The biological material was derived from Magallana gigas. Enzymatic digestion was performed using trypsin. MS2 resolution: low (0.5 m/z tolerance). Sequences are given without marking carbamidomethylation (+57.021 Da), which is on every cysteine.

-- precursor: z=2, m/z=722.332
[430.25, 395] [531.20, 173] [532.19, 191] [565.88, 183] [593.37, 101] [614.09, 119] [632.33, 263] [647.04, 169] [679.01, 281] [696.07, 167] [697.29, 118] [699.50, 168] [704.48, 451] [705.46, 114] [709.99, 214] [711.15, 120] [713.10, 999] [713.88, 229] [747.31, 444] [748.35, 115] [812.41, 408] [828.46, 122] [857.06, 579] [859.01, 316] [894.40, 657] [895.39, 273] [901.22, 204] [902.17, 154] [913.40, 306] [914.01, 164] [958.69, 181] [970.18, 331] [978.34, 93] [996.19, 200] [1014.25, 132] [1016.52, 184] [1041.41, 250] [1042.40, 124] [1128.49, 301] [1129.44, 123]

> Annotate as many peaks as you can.
430.25 [y4] | 531.20 [y5 +T] | 632.33 [y6 +T] | 747.31 [y7 +D] | 894.40 [y8 +F] | 1041.41 [y9 +F] | 1128.49 [y10 +S] | 679.01 [y12++ +PM] | 812.41 [b7] | 913.40 [b8 +T] | 1014.25 [b9 +T] | 532.19 [b5-H2O] | 713.10 [p-H2O++] | 748.35 [y7 M+1] | 895.39 [y8 M+1] | 1042.40 [y9 M+1] | 1129.44 [y10 M+1]

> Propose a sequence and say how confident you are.
SPMSFFDTTPTGR (prob. 0.99)

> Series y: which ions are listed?
y4, y5, y6, y7, y8, y9, y10 and y12.

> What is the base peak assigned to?
The peak at m/z 713.10 belongs to p-H2O++, i.e. the whole peptide after loss of water.

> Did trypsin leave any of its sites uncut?
None were missed.